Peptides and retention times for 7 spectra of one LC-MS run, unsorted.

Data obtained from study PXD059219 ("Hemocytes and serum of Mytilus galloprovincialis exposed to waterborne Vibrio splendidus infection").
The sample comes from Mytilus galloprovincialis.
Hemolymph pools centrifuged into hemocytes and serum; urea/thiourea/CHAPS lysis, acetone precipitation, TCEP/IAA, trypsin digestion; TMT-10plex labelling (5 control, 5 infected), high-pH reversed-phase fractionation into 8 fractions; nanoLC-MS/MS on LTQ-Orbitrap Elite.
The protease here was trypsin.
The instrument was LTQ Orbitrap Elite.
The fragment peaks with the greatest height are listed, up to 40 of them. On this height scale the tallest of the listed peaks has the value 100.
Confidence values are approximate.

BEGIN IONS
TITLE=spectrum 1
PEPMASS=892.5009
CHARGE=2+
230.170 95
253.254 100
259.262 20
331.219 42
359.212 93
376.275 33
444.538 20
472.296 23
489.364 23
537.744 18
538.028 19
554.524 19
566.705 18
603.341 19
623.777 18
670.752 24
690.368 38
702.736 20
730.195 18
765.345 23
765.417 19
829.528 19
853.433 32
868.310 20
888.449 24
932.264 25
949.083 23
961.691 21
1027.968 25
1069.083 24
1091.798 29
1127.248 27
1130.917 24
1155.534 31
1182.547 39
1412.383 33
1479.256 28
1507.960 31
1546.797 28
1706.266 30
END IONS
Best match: (+229.16)-ELMSYVDDILK(+229.16)
Est. probability: 99%
Explained peaks: [(230.170, "whole tag"), (331.219, "a1"), (359.212, "b1"), (376.275, "y1"), (472.296, "b2"), (489.364, "y2"), (603.341, "b3"), (690.368, "b4"), (853.433, "b5"), (1182.547, "b8")]
Eluted at 183.7 min

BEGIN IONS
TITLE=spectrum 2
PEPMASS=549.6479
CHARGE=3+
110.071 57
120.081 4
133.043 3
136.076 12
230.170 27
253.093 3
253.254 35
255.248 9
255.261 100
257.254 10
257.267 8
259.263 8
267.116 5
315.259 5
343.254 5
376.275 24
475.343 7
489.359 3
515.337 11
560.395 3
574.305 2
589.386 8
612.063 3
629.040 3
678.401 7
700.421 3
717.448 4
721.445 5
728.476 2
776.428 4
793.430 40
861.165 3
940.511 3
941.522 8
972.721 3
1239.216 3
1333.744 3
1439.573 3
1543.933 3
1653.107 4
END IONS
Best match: (+229.16)-LTAYDHQNVK(+229.16)
Est. probability: 99%
Explained peaks: [(110.071, "Imm-H"), (136.076, "Imm-Y"), (230.170, "whole tag"), (253.093, "int(DH)"), (315.259, "a1"), (343.254, "b1"), (376.275, "y1"), (475.343, "y2"), (515.337, "b3"), (589.386, "y3"), (678.401, "b4"), (700.421, "y4-NH3"), (717.448, "y4"), (793.430, "b5")]
Eluted at 71.9 min

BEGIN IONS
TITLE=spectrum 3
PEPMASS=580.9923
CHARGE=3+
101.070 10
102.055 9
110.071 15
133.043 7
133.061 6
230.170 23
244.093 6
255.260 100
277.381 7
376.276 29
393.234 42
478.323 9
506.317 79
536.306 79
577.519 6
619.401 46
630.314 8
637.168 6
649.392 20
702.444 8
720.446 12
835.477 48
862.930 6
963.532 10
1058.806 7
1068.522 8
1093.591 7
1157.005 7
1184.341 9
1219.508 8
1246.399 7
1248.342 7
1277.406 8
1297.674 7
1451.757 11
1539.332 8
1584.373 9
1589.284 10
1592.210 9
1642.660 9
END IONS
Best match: (+229.16)-YLLTDQELC(+57.02)K(+229.16)
Est. probability: 99%
Explained peaks: [(101.070, "Imm-Q"), (102.055, "Imm-E"), (133.043, "Imm-C(cam)"), (230.170, "whole tag"), (244.093, "int(DQ)"), (376.276, "y1"), (393.234, "b1"), (478.323, "a2"), (506.317, "b2"), (536.306, "y2"), (619.401, "b3"), (649.392, "y3"), (702.444, "b4-H2O"), (720.446, "b4"), (835.477, "b5"), (963.532, "b6")]
Eluted at 127.1 min

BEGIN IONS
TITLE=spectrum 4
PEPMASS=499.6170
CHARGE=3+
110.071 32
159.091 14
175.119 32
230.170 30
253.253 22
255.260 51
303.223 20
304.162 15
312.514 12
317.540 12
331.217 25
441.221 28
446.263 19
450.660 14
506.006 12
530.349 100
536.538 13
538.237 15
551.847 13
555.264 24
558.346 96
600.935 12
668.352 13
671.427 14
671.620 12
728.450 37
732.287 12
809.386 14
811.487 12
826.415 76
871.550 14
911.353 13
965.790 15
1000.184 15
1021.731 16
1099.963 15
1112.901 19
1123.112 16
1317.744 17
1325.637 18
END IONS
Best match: (+229.16)-TGGLLGTLNHER
Est. probability: 99%
Explained peaks: [(110.071, "Imm-H"), (175.119, "y1"), (230.170, "whole tag"), (303.223, "a1"), (304.162, "y2"), (331.217, "b1"), (441.221, "y3"), (530.349, "a4"), (538.237, "y4-NH3"), (555.264, "y4"), (558.346, "b4"), (668.352, "y5"), (671.427, "b5"), (728.450, "b6"), (809.386, "y7-NH3"), (811.487, "b7-H2O"), (826.415, "y7")]
Eluted at 84.4 min

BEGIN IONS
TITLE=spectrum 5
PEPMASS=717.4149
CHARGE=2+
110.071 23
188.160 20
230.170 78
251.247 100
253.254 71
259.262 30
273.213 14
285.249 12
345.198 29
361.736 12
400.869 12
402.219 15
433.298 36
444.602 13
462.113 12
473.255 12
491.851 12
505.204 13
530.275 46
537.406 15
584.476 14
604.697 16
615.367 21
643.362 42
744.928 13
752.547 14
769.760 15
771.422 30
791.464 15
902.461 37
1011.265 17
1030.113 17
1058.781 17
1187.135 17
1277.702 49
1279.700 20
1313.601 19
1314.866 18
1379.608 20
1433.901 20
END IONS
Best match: (+229.16)-DGAGIQMVGK(+229.16)
Est. probability: 99%
Explained peaks: [(230.170, "whole tag"), (345.198, "b1"), (402.219, "b2"), (433.298, "y2"), (473.255, "b3"), (530.275, "b4"), (615.367, "a5"), (643.362, "b5"), (771.422, "b6"), (791.464, "y5"), (902.461, "b7")]
Eluted at 95.5 min

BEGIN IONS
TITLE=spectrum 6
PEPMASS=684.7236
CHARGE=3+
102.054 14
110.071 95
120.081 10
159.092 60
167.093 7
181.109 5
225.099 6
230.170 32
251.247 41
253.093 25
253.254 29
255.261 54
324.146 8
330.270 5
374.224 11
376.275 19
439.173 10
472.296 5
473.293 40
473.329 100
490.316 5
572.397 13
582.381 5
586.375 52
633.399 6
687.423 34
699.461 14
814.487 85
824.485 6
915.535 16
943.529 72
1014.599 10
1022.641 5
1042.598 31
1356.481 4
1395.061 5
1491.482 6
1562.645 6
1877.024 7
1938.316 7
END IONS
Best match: (+229.16)-GSVLIDEVWHDVPK(+229.16)
Est. probability: 99%
Explained peaks: [(102.054, "Imm-E"), (110.071, "Imm-H"), (159.092, "Imm-W"), (225.099, "int(HD-CO)"), (230.170, "whole tag"), (253.093, "int(HD)"), (324.146, "int(WH)"), (374.224, "b2"), (376.275, "y1"), (439.173, "int(WHD)"), (473.293, "b3"), (473.329, "y2"), (572.397, "y3"), (586.375, "b4"), (687.423, "y4"), (699.461, "b5"), (814.487, "b6"), (824.485, "y5"), (915.535, "a7"), (943.529, "b7"), (1014.599, "a8"), (1042.598, "b8")]
Eluted at 147.8 min

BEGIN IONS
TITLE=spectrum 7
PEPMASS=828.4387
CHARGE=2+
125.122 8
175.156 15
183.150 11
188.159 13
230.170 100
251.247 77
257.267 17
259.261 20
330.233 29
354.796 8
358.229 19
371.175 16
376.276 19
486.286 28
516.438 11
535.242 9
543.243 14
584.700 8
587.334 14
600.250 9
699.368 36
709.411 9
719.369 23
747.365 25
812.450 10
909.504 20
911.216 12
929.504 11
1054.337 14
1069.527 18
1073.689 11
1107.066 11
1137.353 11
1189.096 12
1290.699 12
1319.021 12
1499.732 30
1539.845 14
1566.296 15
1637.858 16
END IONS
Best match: (+229.16)-QQTC(+57.02)PIC(+57.02)YK(+229.16)
Est. probability: 99%
Explained peaks: [(230.170, "whole tag"), (330.233, "a1"), (358.229, "b1"), (371.175, "int(C(+57.02)PI)"), (376.276, "y1"), (486.286, "b2"), (587.334, "b3"), (699.368, "y3"), (719.369, "a4"), (747.365, "b4"), (812.450, "y4"), (909.504, "y5"), (1069.527, "y6")]
Eluted at 81.5 min